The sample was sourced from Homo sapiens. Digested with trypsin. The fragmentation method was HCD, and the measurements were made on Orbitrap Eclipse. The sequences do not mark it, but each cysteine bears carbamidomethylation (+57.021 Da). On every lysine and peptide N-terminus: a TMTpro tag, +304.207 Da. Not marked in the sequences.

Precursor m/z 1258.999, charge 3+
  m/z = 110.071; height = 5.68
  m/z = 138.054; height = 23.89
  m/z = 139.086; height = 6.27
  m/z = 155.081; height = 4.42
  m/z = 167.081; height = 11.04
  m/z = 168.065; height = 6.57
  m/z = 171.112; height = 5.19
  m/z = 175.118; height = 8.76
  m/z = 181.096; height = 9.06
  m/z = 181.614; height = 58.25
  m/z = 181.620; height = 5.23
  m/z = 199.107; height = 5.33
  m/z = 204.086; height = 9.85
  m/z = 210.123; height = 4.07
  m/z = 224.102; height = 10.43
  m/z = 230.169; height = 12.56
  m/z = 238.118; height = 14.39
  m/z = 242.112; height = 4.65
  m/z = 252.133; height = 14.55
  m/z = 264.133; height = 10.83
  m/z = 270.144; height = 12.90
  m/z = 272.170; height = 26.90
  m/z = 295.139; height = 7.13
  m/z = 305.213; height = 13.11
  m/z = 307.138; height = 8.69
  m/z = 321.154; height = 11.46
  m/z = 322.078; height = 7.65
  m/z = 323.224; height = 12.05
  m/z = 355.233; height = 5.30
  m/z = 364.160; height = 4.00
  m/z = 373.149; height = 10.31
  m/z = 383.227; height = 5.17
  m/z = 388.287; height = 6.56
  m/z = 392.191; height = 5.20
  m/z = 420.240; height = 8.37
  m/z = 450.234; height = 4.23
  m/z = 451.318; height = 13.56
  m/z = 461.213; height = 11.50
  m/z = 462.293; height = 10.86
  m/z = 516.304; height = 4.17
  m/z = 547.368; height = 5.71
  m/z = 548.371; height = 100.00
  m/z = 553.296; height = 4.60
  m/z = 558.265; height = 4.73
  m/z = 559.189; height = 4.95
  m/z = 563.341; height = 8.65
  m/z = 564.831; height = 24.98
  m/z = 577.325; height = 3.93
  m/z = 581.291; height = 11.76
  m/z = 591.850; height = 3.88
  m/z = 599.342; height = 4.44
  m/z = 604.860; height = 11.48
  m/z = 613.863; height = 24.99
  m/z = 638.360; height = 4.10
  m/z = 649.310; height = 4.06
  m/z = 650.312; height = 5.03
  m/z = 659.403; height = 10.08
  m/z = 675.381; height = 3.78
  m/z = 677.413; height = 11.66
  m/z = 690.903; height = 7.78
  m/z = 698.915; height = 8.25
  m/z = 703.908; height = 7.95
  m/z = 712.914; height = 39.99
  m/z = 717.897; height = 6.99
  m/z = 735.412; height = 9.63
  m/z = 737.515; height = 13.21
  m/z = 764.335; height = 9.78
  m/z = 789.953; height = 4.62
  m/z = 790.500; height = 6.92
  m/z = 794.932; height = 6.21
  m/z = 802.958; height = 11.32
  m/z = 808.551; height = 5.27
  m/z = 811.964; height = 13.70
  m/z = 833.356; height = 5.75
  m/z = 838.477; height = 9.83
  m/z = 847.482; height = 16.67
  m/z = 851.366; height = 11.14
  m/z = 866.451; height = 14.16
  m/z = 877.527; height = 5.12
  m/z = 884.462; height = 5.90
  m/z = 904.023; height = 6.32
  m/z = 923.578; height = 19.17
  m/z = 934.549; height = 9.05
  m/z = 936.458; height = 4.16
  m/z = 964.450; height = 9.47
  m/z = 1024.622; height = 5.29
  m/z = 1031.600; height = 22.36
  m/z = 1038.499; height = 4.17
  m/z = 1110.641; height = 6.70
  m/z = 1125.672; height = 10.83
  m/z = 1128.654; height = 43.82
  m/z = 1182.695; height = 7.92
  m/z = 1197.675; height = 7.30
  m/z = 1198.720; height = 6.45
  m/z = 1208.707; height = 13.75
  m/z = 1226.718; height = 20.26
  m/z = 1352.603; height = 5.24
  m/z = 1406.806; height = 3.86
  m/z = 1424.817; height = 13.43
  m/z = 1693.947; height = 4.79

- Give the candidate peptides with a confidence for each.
  KADTTTPTPTAILAPGS(ph)PAS(ph)PPGSLEPK
Match probability: 99%
Could also be: none close

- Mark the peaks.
  451.318: y1; 548.371: y2; 677.413: y3; 790.500: y4; 877.527: y5; 934.549: y6; 1031.600: y7; 516.304: y7 2+; 1128.654: y8; 564.831: y8 2+; 737.515: b1; 808.551: b2; 923.578: b3; 462.293: b3 2+; 1024.622: b4; 1125.672: b5; 563.341: b5 2+; 1226.718: b6; 613.863: b6 2+; 1424.817: b8; 712.914: b8 2+; 811.964: b10 2+; 1693.947: b11; 847.482: b11 2+; 904.023: b12 2+; 659.403: y3-H2O; 1110.641: y8-H2O; 1197.675: y9-H3PO4; 599.342: y9-H3PO4 2+; 1208.707: b6-H2O; 604.860: b6-H2O 2+; 1406.806: b8-H2O; 703.908: b8-H2O 2+; 802.958: b10-H2O 2+; 838.477: b11-H2O 2+; 1198.720: a6; 155.081: PG internal; 171.112: TP-CO internal; 181.096: TP-H2O internal; 199.107: TP internal; 224.102: PGS-H2O internal; 242.112: PGS internal; 252.133: PPG internal; 270.144: PTA internal; 322.078: PGS(ph) internal; 383.227: PTAI internal; 581.291: PPGSLE internal; 305.213: cleaved tag

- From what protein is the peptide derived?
  Bromodomain-containing protein 2 (BRD2, P25440), residues 282 to 309.

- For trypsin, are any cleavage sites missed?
  Number missed: 1, directly after K1.